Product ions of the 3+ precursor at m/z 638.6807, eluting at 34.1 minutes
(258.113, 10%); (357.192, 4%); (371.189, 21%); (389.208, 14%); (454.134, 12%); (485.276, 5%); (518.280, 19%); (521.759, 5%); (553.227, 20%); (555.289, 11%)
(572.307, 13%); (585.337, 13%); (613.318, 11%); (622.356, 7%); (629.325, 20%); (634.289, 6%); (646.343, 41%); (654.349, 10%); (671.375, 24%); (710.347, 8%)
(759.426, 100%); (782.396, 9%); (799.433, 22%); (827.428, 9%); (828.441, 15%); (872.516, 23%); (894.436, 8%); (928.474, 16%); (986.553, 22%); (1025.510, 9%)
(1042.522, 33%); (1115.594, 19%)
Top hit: TNVKEVQENILQEIEK (0.99)
Modified residues: none
Chemical formula: C82H140N22O30
Cleavages seen: 8 of 15
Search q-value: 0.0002
Order not shown by the fragments: T1-E5, E13-K16
Explained peaks:
485.276	int(KEVQ)
518.280	y4
521.759	b9 2+
572.307	b5
613.318	y10-H2O 2+
629.325	y5-NH3
646.343	y5
654.349	b6-NH3
671.375	b6
759.426	y6
782.396	b7-NH3
799.433	b7
872.516	y7
928.474	b8
986.553	y8
1042.522	b9
1115.594	y9

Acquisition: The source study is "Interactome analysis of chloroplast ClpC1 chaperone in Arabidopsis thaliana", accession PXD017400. Sample: Arabidopsis thaliana. Sample details: material: rosette leaf, StrepTactin affinity eluate. Proteins were subjected to digestion with trypsin. For these measurements the instrument was Q Exactive.